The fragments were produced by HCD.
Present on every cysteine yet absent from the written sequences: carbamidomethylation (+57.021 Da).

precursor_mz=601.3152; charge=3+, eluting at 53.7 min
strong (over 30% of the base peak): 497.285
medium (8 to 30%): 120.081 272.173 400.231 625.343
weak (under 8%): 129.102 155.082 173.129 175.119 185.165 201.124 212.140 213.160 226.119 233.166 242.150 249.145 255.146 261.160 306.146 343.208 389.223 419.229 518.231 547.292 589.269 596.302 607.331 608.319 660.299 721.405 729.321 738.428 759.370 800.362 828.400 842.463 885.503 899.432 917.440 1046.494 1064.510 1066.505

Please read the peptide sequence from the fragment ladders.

The precursor's neutral mass is 1800.924 Da, given m/z 601.3152 and charge 3+.

y series | from C-terminus | start H2O + H+ (19.018):
y1 175.119: +156.101 = R
y2 272.173: +97.054 = P
y3 343.208: +71.035 = A
y4 400.231: +57.023 = G
y5 497.285: +97.054 = P
y6 625.343: +128.058 = Q
y7 738.428: +113.085 = L/I
y8 885.503: +147.075 = F
Intact peptide (MH+) less the final y ion: 916.43 = residues not identified by this step

b ions, from the N-terminus, starting at a proton (1.007):
b 242.150: +241.143 = a gap that may be L/I + Q (this step gives no order)
b 518.231: +276.081 = a gap that may be E + M(+15.99) (this step gives no order)
b 589.269: +71.038 = A
b 660.299: +71.030 = A
b 759.370: +99.071 = V
b 917.440: +158.070 = a gap that may be A + S, or G + T (this step gives no order)
b 1064.510: +147.070 = F

Putting the steps together: [gap 241.143][gap 276.081]AAV[gap 158.070]FLQPGAPR. This is not a full sequence. I and L are not distinguished.

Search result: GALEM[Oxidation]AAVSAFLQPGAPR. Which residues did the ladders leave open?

- GAL: calculated 241.143, observed 241.143
- EM[Oxidation]: calculated 276.078, observed 276.081
- SA: calculated 158.069, observed 158.070
Calculated mass 1800.919 Da; observed 1800.924 Da.

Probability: 0.99
Labelled peaks: y5 (497.285), immonium F (120.081), y6 (625.343), y4 (400.231), y2 (272.173), b3 (242.150), y7 (738.428), b10 (917.440), y6-NH3 (608.319), b11 (1064.510), y5^2 (249.145), internal SAF (306.146), b8 (759.370), b10-H2O (899.432), internal SAFL (419.229), y2-NH3 (255.146), b7 (660.299), y12^2 (607.331), internal FL-CO (233.166), y8 (885.503), b11-H2O (1046.494), internal FL (261.160), b9-H2O (828.400), y1 (175.119), y3 (343.208), b6 (589.269), b5 (518.231), internal PG (155.082), y7-NH3 (721.405), internal QP (226.119), b7-CH4SO (596.302)